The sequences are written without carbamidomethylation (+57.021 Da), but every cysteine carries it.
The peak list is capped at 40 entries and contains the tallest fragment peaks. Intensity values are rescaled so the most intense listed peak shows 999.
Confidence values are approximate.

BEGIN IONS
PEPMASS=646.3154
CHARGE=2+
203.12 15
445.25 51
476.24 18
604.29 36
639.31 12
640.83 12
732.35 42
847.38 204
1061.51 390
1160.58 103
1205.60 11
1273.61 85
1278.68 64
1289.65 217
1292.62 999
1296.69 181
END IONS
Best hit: MVK(hib)DQQEAEK [0.90]
Mods: hydroxyisobutyrylation on K3
Molecular formula: C53H90N14O21S
Mass error: +2.8 ppm
Share of listed intensity explained: 35%
Bond coverage: 6 of 9
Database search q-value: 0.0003
Taxon: Mus musculus
Measured neutral mass: 1290.616 Da
Fragment ions: a2 at 203.12; b3 at 445.25; y4 at 476.24; y5 at 604.29; y6 at 732.35; y7 at 847.38; y8 at 1061.51; y9 at 1160.58

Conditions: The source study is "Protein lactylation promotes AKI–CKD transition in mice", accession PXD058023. Sample source (organism): Mus musculus. Experimental condition: material: kidney. Protein cleavage by trypsin. Analysis was carried out on timsTOF Pro. The peak lists were processed by MaxQuant, which moves fragments of known charge to their 1+ m/z.